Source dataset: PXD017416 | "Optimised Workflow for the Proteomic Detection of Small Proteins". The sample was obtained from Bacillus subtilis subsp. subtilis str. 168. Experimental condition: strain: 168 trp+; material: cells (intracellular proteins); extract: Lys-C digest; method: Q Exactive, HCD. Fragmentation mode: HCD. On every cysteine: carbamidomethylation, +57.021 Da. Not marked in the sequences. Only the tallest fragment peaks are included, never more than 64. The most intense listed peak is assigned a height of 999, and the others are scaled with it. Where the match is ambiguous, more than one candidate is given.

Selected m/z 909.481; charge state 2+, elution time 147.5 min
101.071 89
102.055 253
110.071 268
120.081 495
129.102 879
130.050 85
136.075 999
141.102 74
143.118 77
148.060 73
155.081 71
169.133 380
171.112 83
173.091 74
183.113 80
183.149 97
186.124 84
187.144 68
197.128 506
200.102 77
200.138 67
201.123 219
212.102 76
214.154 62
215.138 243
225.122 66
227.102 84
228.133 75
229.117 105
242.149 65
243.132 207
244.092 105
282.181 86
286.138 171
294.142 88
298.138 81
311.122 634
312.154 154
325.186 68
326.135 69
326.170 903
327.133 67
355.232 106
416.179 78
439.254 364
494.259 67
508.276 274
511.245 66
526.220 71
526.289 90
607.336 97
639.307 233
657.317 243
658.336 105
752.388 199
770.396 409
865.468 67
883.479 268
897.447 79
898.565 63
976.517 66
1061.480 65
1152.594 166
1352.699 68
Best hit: TADQAGLIIPVEISVYE
Est. probability: 90%
Modifications: none
Elemental formula: C82H132N18O28
Calculated mass: 1816.9458 Da
Explained intensity: 45%
Backbone bonds with an ion: 7 of 16
Protein match: Large ribosomal subunit protein uL11 (rplK, Q06796)
Species: Bacillus subtilis
Precursor neutral mass: 1816.947 Da
Cleavage: one end was not made by the enzyme
Order not fixed by the main ion series: T1-A2, D3-Q4, A5-L7, P10-V15
Peak assignments: 101.071 = imm. Q, 102.055 = imm. E, 130.050 = y1-18, 136.075 = imm. Y, 148.060 = y1, 155.081 = b2-18, 173.091 = b2, 242.149 = int. AGL, 311.122 = y2, 326.170 = int. PVE, 355.232 = int. AGLI, 416.179 = b4, 439.254 = int. IPVE, 526.220 = b6-18, 639.307 = b7-18, 657.317 = b7, 752.388 = b8-18, 770.396 = b8, 865.468 = b9-18, 883.479 = b9